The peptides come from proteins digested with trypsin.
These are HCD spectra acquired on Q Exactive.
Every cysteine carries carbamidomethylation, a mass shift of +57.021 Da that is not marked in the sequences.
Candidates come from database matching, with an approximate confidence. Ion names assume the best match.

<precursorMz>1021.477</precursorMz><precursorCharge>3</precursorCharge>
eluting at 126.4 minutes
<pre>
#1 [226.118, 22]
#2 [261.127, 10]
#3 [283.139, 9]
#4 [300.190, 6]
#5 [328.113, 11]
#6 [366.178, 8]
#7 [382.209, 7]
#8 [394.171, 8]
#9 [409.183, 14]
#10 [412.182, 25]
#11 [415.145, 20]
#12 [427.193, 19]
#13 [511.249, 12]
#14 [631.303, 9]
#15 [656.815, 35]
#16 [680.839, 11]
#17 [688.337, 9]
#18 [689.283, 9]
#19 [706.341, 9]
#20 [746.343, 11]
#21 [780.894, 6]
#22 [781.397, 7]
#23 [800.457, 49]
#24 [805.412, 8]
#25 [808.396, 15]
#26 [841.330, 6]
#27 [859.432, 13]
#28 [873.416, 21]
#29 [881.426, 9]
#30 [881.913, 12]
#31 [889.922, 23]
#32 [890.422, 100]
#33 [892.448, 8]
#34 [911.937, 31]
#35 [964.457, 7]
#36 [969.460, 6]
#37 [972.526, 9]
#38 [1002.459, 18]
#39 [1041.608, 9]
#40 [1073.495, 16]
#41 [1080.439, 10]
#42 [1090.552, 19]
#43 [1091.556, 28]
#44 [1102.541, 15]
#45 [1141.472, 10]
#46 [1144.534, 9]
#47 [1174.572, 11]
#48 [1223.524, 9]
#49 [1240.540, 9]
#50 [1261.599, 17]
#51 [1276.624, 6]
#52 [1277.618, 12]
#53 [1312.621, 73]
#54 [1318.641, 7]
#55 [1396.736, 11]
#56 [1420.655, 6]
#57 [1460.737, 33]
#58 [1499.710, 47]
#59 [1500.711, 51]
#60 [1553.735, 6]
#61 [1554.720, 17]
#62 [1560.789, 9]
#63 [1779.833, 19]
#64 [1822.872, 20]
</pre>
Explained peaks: 688.34 = y5; 873.42 = y7; 1002.46 = y8; 1073.50 = y9; 1144.53 = y10; 1312.62 = y12; 656.82 = y12++; 1822.87 = y18; 911.94 = y18++; 1102.54 = y22++; 1141.47 = b11; 1240.54 = b12; 328.11 = b3-H2O; 415.15 = b4-H2O; 841.33 = b8-H2O; 1223.52 = b12-NH3; 226.12 = int. PGA; 283.14 = int. PNA; 382.21 = int. PNAV; 412.18 = int. PGAAD; 427.19 = int. PQSN; 511.25 = int. PGAADV
Proposed peptide: [+42.0106]-TDSSPQSNPNAVPGAADVPAAAEGQQQEQR, probable
Mods: acetylation on the N-terminus
Calculated monoisotopic mass: 3061.3973 Da
Bonds covered: 9 of 29
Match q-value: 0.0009
Neutral mass: 3061.409 Da
Order not fixed by the main ion series: T1-N8, P9-A11, P13-V18, P19-A20, G24-Q25, Q26-R30